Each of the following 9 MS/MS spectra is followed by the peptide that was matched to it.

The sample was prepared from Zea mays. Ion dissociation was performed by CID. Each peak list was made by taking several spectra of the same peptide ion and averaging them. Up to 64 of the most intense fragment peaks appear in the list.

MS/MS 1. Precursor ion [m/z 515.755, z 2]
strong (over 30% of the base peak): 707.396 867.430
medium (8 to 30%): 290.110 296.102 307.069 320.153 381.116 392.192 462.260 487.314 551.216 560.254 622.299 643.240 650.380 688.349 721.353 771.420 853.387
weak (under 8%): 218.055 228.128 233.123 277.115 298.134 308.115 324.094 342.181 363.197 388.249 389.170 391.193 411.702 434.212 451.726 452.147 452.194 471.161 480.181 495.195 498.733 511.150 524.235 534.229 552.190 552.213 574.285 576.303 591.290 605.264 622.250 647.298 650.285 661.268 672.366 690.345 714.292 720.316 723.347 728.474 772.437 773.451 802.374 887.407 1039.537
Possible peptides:
- YC[Carbamidomethyl]GYVAVAK (prob. 0.99)
Bonds covered: 6 of 8
Explained peaks: a2 296.102, int(GYV) 320.153, b2 324.094, b3 381.116, y4 388.249, int(GYVA) 391.193, y8^2 434.212, int(C[Carbamidomethyl]GYV) 480.181, y5 487.314, b5 643.240, y6 650.380, y7 707.396, b6 714.292, y8 867.430

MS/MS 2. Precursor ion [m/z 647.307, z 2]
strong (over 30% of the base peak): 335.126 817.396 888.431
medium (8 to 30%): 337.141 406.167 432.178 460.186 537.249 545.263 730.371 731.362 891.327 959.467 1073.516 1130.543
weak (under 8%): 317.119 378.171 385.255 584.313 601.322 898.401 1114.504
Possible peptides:
- YGNAASEDTIPR (prob. 0.99)
Bonds covered: 8 of 11
Explained peaks: b3-18 317.119, b3 335.126, a4 378.171, y3 385.255, b4 406.167, b5-17 460.186, y10^2 537.249, y5-17 584.313, y5 601.322, y6 730.371, y7 817.396, y8 888.431, b9-18 891.327, y9 959.467, y10 1073.516, y11 1130.543

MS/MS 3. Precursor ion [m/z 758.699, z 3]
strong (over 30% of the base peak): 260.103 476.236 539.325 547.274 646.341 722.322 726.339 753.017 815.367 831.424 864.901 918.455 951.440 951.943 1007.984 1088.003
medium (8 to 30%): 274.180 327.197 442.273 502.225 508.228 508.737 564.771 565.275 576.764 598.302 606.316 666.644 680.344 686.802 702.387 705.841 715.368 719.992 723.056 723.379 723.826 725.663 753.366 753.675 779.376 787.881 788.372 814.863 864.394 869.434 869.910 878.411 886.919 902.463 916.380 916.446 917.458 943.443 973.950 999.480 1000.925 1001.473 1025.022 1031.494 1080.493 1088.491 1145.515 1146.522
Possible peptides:
- VC[Carbamidomethyl]LEGGYHVLDEAANVASDVR (prob. 0.99)
Bonds covered: 15 of 20
Explained peaks: b2 260.103, y2 274.180, y4 476.236, b4 502.225, b9^2 508.228, b9^2+i 508.737, y5 547.274, b10^2 564.771, b10^2+i 565.275, y6 646.341, b12^2 686.802, b13^2 722.322, y20^3 725.663, prec-17^3 753.017, b15^2 814.863, b15^2+i 815.367, y8 831.424, b16^2 864.394, b16^2+i 864.901, y17-17^2 878.411, y17^2 886.919, y9 902.463, b8 916.380, b18^2 943.443, y18^2 951.440, y18^2+i 951.943, y19-17^2 999.480, b19^2 1000.925, y19^2 1007.984, y10 1031.494, y20^2 1088.003, y20^2+i 1088.491, y11 1146.522

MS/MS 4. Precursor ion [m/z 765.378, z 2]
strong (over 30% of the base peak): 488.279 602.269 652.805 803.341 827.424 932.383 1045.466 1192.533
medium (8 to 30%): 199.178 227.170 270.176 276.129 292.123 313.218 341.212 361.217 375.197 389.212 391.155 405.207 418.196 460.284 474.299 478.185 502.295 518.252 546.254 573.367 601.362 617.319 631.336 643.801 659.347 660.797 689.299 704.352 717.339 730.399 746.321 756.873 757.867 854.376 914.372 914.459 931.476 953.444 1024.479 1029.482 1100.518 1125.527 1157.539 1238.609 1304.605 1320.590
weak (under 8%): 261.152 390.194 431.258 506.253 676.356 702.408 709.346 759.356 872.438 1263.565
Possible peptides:
- YQITAVSFSEAADK (prob. 0.90)
Bonds covered: 5 of 13
Explained peaks: b2 292.123, b3 405.207, b4 506.253, y6-18 602.269, b6 676.356, y8 854.376, y9 953.444, y10 1024.479, y11 1125.527, y12 1238.609

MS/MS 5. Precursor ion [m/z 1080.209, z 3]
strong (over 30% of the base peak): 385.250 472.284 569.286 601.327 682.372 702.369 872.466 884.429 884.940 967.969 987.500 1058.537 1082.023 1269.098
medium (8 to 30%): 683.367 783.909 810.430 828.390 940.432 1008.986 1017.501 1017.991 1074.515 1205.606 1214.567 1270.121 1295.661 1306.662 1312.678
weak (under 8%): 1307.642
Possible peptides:
- VSPDGLLQQSSTVADSSLFTFADGITESIPR (prob. 0.90)
Bonds covered: 14 of 30
Explained peaks: y3 385.250, y4 472.284, b6 569.286, y5 601.327, b7 682.372, b7+i 683.367, y6 702.369, y14^2 783.909, b8 810.430, y8 872.466, y9 987.500, y10 1058.537, prec-17^3 1074.515, y11 1205.606, y24-18^2 1270.121, b13-17 1295.661, y12 1306.662, b13 1312.678

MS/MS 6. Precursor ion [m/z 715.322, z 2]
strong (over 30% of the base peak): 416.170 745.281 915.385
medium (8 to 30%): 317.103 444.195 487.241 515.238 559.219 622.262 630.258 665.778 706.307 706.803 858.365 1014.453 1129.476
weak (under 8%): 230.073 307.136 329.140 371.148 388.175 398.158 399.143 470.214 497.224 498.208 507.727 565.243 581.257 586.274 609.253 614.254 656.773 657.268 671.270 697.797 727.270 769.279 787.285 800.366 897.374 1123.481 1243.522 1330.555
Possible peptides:
- VSNDVGLDADHC[Carbamidomethyl]K (prob. 0.99)
Bonds covered: 11 of 12
Explained peaks: int(ND) 230.073, y2 307.136, int(SND) 317.103, int(NDV) 329.140, a4 388.175, b4-18 398.158, b4-17 399.143, b4 416.170, y3 444.195, a5 487.241, b5-18 497.224, b5-17 498.208, y9^2 507.727, b5 515.238, y4 559.219, y10^2 565.243, y11^2 622.262, y5 630.258, y12-18^2 656.773, y12-17^2 657.268, y12^2 665.778, prec-18^2 706.307, prec-17^2 706.803, y6-18 727.270, y6 745.281, b8 800.366, y7 858.365, y8-18 897.374, y8 915.385, y9 1014.453, b11 1123.481, y10 1129.476, y11 1243.522, y12 1330.555

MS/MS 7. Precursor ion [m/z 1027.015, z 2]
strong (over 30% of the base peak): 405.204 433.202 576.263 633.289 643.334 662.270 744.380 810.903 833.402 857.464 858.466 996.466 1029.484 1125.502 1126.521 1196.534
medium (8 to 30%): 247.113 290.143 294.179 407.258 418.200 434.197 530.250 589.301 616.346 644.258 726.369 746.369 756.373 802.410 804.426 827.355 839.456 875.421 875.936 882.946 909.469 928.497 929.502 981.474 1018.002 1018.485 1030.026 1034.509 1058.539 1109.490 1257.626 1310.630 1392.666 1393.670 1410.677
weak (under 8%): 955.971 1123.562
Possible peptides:
- VGFEPITLAEYSLGGTGADR (prob. 0.99)
Bonds covered: 14 of 19
Explained peaks: y2 290.143, a4 405.204, y4 418.200, b4 433.202, b5 530.250, y6 576.263, y7 633.289, b6 643.334, b7-18 726.369, b7 744.380, y8 746.369, y16^2 810.903, y9 833.402, b8-18 839.456, b8 857.464, y17^2 875.421, y17^2+i 875.936, b9 928.497, b9+i 929.502, y10 996.466, prec-18^2 1018.002, prec-17^2 1018.485, y11 1125.502, y11+i 1126.521, y12 1196.534, y14-18 1392.666, y14-18+i 1393.670, y14 1410.677

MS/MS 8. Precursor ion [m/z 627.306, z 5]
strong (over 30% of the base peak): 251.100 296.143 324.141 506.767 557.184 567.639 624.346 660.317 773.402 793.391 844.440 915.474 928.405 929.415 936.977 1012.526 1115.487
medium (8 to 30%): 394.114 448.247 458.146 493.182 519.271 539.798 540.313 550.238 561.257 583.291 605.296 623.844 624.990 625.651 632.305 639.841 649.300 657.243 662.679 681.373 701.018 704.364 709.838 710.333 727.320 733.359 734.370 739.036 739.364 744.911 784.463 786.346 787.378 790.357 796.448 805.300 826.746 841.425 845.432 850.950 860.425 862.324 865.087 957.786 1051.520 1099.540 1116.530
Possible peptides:
- VYDYDVYNDLGDPDKNPAHQRPVLGGSK (prob. 0.90)
Bonds covered: 9 of 27
Explained peaks: y10^2 539.798, y16^3 567.639, y12^2 623.844, y12^2+i 624.346, y18^3 624.990, y19^3 662.679, y20^3 701.018, y21^3 739.036, y21^3+i 739.364, y14^2 744.911, y22^3 793.391, y8-17 796.448, y16^2 850.950, y18^2 936.977, y21-17^2 1099.540

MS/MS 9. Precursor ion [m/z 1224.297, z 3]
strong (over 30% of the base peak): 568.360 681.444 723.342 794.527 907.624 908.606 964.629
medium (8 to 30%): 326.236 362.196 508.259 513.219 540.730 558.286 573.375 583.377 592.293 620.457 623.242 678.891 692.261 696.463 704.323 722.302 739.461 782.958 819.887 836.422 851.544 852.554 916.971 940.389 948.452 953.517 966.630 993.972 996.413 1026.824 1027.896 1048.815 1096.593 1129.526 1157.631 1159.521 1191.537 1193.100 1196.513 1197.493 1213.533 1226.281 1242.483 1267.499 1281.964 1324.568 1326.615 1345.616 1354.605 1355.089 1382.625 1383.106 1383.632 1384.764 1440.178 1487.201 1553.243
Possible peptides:
- VIIIEILLGPYMGPVMYEAQ[Deamidated]LLMDMLMMVNTK (prob. 0.90)
Bonds covered: 12 of 31
Explained peaks: b3 326.236, y3 362.196, b5 568.360, y5 592.293, b6 681.444, y6 723.342, b7 794.527, y7 836.422, b8 907.624, b9 964.629, y10-17 1196.513, y10 1213.533, y11 1326.615, y23-17^2 1345.616, y24^2 1382.625, y24^2+i 1383.106, y26-17^2 1487.201